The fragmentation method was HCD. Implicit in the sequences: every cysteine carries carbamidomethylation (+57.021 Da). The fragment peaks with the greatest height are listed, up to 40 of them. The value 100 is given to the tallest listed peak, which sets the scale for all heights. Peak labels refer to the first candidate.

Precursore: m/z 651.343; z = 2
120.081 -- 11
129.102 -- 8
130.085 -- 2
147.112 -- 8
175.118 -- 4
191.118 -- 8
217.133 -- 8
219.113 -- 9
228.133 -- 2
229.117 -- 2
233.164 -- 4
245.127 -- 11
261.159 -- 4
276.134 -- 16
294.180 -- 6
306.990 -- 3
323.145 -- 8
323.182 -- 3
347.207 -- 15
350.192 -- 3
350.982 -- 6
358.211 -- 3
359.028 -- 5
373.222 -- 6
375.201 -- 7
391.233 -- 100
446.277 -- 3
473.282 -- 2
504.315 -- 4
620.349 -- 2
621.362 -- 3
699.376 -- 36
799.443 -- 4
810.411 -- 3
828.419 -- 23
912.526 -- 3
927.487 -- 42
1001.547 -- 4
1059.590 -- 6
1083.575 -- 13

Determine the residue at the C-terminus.
Arginine, i.e. R.

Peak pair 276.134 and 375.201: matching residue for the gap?
They sit 99.067 apart, and that matches valine (V) (residue mass 99.068).

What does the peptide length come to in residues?
Residue count: 12.

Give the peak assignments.
120.08 is Imm-F; 175.12 is y1; 191.12 is a2; 219.11 is b2; 228.13 is NL internal; 229.12 is VE internal; 276.13 is b3; 347.21 is a4; 350.19 is y6++; 375.20 is b4; 473.28 is y4; 699.38 is y6; 810.41 is y7-H2O; 828.42 is y7; 927.49 is y8; 1083.58 is y10

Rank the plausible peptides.
FAGVVEPENLAR
Probability correct: 0.99

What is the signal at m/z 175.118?
Identity of m/z 175.118: y1 - the last residue (R), charge 1+.

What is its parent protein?
Probable thioesterase PNKD (PNKD, Q8N490), residues 300 to 311.